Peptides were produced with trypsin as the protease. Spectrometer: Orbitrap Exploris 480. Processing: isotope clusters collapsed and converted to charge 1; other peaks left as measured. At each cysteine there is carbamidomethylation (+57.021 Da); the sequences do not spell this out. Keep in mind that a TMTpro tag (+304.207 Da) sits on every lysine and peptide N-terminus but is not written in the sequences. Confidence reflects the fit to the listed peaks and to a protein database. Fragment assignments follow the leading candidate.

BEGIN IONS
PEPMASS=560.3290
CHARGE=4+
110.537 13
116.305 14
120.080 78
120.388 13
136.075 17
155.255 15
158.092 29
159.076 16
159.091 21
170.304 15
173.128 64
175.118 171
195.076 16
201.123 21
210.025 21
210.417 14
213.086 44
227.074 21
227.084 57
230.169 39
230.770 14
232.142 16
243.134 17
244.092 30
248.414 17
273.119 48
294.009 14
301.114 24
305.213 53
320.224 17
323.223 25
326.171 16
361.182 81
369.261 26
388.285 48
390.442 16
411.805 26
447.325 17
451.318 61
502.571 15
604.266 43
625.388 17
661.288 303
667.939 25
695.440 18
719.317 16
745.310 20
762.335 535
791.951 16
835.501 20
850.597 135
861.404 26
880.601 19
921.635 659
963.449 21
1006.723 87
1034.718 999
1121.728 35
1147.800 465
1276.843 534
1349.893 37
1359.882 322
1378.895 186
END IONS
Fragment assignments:
* 175.118 = y1 +R
* 361.182 = y3 +AD
* 604.266 = y5 +NE
* 661.288 = y6 +G
* 762.335 = y7 +T
* 861.404 = y8 +V
* 369.261 = b1^2+ +K
* 850.597 = b2 +L
* 921.635 = b3 +A
* 1034.718 = b4 +L
* 1147.800 = b5 +L
* 1276.843 = b6 +E
* 158.092 = y1-NH3
* 273.119 = y2-NH3
* 745.310 = y7-NH3
* 1359.882 = b7-H2O
* 1006.723 = a4
* 159.076 = int. TG
* 173.128 = int. TV-CO
* 201.123 = int. TV
* 243.134 = int. LE
* 244.092 = int. NE
* 301.114 = int. GNE
* 305.213 = whole tag
Sequence: KLALLETVTGNEADR (prob. 99%)
Theoretical neutral mass: 2237.2876 Da
Precursor error: -0.3 ppm
Cleavages seen: 12 of 14
Observed mass: 2237.287 Da
Residues whose order the peaks leave open: N11-E12, A13-D14